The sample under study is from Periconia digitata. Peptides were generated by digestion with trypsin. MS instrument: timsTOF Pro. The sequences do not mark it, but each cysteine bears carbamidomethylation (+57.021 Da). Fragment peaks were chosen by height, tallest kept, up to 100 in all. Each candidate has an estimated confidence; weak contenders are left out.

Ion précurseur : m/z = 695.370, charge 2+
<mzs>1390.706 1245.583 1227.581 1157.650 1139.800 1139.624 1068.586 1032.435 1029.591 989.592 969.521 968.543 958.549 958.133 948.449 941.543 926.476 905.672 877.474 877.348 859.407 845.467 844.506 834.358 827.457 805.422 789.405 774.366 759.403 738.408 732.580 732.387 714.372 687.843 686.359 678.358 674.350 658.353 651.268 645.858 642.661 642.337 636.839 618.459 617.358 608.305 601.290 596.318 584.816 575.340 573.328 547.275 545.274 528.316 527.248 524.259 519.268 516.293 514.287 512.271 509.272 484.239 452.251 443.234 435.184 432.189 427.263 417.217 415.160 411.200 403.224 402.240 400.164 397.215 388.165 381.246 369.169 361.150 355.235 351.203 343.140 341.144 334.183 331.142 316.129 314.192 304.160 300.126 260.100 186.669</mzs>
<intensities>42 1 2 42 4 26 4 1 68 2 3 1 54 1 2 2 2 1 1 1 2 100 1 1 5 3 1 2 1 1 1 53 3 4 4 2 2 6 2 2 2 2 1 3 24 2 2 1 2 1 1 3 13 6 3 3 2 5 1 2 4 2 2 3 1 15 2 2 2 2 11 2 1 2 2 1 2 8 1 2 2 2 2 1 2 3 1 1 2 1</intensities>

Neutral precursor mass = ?
With 1.00728 as the proton mass, (m/z − 1.00728) × 2 = 1388.725 Da.

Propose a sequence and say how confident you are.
{"TMQAILDTLVER": "firm"}

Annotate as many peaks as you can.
[(304.160, "y2"), (403.224, "y3"), (617.358, "y5"), (732.387, "y6"), (845.467, "y7"), (958.549, "y8"), (1029.591, "y9"), (1157.650, "y10"), (361.150, "b3"), (432.189, "b4"), (545.274, "b5"), (658.353, "b6"), (714.372, "y6-H2O"), (827.457, "y7-H2O"), (941.543, "y8-NH3"), (1139.624, "y10-H2O"), (343.140, "b3-H2O"), (415.160, "b4-NH3"), (969.521, "b9-H2O"), (1068.586, "b10-H2O"), (686.359, "precursor-H2O^2"), (331.142, "internal MQA")]

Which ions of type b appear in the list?
b3, b4, b5 and b6.

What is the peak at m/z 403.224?
Peak m/z 403.224 -> y3: the last 3 residues (VER), charge 1+.

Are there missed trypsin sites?
Count: 0.